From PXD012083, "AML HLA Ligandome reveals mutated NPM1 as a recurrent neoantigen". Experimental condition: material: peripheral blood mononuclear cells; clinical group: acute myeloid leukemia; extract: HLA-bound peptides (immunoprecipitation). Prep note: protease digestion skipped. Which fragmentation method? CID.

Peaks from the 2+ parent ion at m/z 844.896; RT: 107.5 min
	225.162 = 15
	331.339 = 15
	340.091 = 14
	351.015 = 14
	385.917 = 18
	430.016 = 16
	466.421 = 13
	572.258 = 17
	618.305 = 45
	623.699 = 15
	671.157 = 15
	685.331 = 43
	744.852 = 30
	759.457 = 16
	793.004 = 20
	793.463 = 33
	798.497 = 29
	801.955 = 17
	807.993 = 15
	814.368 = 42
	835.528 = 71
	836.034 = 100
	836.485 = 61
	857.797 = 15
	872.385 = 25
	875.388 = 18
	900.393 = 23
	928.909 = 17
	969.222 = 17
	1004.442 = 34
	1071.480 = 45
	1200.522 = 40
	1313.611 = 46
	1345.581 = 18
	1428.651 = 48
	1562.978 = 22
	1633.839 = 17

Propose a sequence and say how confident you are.
AELEELEQEELDKN [high, 98%]

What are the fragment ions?
y5	618.31
y8	1004.44
y12^2	744.85
b5	572.26
b6	685.33
b7	814.37
b9	1071.48
b10	1200.52
b11	1313.61
b12	1428.65